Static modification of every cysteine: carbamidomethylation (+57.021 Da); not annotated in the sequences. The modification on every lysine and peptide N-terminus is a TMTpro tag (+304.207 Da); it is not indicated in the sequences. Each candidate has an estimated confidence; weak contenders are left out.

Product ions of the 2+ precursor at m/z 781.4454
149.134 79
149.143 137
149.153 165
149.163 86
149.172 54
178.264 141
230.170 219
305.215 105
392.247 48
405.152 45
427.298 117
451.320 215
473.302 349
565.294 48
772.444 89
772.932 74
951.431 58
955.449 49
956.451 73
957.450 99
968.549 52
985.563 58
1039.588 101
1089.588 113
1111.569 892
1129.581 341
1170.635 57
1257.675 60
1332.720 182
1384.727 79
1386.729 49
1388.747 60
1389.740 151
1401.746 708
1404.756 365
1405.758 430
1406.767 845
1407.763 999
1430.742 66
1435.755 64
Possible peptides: {"SNAAAAALDK with a sodium ion in place of a proton (+21.982 Da) (unlocalised)": 0.30, "another sequence or form": 0.70}
Peak identities: y1 = 451.32 | y4 = 772.44 | y7 = 985.56 | y9 = 1170.64 | b1 = 392.25 | b9 = 1111.57 | precursor-NH3^2+ = 772.93 | intact tag = 305.22

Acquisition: Taxon: Mus musculus. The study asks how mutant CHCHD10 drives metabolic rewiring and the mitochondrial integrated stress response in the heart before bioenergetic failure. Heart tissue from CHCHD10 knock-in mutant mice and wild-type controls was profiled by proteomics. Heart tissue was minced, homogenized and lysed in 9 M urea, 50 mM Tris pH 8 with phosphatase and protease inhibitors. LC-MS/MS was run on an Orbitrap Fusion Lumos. The sample: material: heart. Proteolysis: trypsin. The measurements used Orbitrap Fusion Lumos as the mass spectrometer and HCD for fragmentation.